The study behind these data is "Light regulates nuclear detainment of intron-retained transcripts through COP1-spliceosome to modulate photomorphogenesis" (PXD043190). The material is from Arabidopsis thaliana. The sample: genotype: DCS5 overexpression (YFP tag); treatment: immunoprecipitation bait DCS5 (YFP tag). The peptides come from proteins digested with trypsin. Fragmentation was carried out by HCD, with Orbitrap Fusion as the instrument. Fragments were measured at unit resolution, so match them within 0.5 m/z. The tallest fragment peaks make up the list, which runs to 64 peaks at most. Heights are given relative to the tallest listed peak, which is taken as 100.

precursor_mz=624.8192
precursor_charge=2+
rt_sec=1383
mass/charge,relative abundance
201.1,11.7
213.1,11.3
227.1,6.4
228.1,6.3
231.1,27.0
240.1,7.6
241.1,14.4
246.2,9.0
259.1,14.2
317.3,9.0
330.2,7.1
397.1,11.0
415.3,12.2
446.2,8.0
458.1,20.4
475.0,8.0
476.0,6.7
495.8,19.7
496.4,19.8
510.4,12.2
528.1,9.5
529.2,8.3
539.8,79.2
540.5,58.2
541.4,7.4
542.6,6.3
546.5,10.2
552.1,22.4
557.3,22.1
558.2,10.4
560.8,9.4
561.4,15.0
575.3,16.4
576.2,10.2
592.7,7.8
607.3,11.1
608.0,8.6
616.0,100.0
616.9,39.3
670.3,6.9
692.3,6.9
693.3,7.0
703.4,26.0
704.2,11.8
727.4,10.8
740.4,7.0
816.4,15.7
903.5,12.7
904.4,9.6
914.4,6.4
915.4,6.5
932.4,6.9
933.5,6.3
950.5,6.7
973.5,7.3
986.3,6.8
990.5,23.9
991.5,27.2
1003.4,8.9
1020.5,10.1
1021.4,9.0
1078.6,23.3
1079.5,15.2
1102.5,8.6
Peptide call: EESSIKEEAVK
ID confidence: 99%
Molecular formula: C52H89N13O22
Theoretical neutral mass: 1247.6245 Da
Intensity explained: 37%
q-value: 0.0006
Matched peaks: [(231.1, "a2"), (241.1, "b2-18"), (246.2, "y2"), (259.1, "b2"), (317.3, "y3"), (446.2, "y4"), (495.8, "y9(2+)"), (575.3, "y5"), (616.0, "precursor-18(2+)"), (703.4, "y6"), (704.2, "y6+i"), (816.4, "y7"), (903.5, "y8"), (914.4, "b8-18"), (915.4, "b8-17"), (932.4, "b8"), (973.5, "y9-17"), (986.3, "b9-17"), (990.5, "y9"), (1003.4, "b9"), (1102.5, "b10")]